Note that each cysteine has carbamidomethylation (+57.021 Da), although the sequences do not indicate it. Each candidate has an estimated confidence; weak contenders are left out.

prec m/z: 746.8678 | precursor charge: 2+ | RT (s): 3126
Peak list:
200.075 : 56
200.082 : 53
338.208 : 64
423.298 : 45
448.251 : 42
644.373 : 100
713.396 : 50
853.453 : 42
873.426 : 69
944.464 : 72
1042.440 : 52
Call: (-17.03)-QILIACS(+79.97)PVSSVR
Conf.: 0.99
Theoretical neutral mass: 1491.7157 Da
Protein match: Deoxynucleotidyltransferase terminal-interacting protein 2 (DNTTIP2, Q5QJE6)
Organism: Homo sapiens
Measured neutral mass: 1491.721 Da
Order not fixed by the main ion series: Q1-L3, A5-S7, P8-V9, S10-R13
Matched peaks:
mz,ion
338.208,b3
448.251,y4
644.373,y6
713.396,y7-H3PO4
873.426,y8-H3PO4
944.464,y9-H3PO4
1042.440,y9

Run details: Sample: Homo sapiens. HA-RelA U2OS lysates; anti-HA magnetic bead IP, RapiGest elution, trypsin digestion, TiO2 phosphopeptide enrichment; nanoLC C18 80 min gradient on Q Exactive HF, DDA top 10. Sample conditions: strain: U2OS; material: cells; genotype: stable HA-RelA expression; treatment: etoposide; dose: 50 µM; time: 30 min; medium: DMEM with 10% FBS; extract: anti-HA RelA immunoprecipitation, TiO2 phosphopeptide enrichment. Digested with trypsin. Instrument used: Q Exactive HF. Fragmentation used: HCD.